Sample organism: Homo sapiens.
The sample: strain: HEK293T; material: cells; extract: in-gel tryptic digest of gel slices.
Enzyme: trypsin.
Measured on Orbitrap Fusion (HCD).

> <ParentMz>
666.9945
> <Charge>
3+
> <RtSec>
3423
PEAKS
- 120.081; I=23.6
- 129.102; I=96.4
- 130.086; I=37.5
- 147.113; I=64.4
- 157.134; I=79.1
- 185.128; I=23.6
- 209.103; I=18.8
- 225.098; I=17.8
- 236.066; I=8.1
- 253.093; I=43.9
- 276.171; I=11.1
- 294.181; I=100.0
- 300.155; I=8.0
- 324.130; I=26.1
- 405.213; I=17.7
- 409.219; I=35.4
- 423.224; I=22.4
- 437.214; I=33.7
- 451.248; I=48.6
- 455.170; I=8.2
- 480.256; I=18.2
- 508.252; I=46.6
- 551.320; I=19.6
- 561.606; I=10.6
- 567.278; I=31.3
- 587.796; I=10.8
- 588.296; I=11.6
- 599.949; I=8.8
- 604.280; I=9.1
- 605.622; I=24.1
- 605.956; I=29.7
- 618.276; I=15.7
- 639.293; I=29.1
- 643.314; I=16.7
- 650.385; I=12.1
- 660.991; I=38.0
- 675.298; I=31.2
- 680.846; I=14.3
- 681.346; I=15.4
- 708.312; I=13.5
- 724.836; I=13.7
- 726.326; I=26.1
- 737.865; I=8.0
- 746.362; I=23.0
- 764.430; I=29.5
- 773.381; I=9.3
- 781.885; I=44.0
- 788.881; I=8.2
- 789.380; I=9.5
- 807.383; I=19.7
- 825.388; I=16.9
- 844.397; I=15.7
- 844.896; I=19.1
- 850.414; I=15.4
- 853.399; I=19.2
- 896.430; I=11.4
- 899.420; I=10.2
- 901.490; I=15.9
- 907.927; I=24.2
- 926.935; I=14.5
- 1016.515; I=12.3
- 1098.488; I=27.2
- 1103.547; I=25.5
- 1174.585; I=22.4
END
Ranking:
* ALDHAMSVASDHNVKEFK | 99%
Elemental formula: C86H135N25O28S
Precursor error: -0.6 ppm
Share of listed intensity explained: 97%
Cleavages seen: 17 of 17
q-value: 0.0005
Source protein: PAX3- and PAX7-binding protein 1 (PAXBP1, Q9Y5B6)
Observed mass: 1997.962 Da
Stretches of unproven order: none
Annotated peaks: 120.081 immonium F | 129.102 y1-H2O | 130.086 y1-NH3 | 147.113 y1 | 157.134 a2 | 185.128 b2 | 209.103 int(HA) | 225.098 int(DH-CO) | 253.093 int(DH) | 276.171 y2-H2O | 294.181 y2 | 300.155 b3 | 324.130 int(DHA) | 405.213 y3-H2O | 409.219 a4 | 423.224 y3 | 437.214 b4 | 451.248 y7^2 | 455.170 int(DHAM) | 480.256 a5 | 508.252 b5 | 551.320 y4 | 567.278 y15^3 | 587.796 y10^2 | 588.296 y10^2 iso1 | 605.622 y16^3 | 605.956 y16^3 iso1 | 618.276 b12^2 | 639.293 b6 | 643.314 y17^3 | 650.385 y5 | 660.991 precursor-H2O^3 | 675.298 b13^2 | 680.846 y12^2 | 681.346 y12^2 iso1 | 708.312 b7-H2O | 724.836 b14^2 | 726.326 b7 | 746.362 y13^2 | 764.430 y6 | 781.885 y14^2 | 788.881 b15^2 | 789.380 b15^2 iso1 | 807.383 b8-H2O | 825.388 b8 | 844.397 b16-H2O^2 | 844.896 b16-NH3^2 | 850.414 y15^2 | 853.399 b16^2 | 896.430 b9 | 899.420 y16-NH3^2 | 901.490 y7 | 907.927 y16^2 | 926.935 b17^2 | 1016.515 y8 | 1098.488 b11 | 1103.547 y9 | 1174.585 y10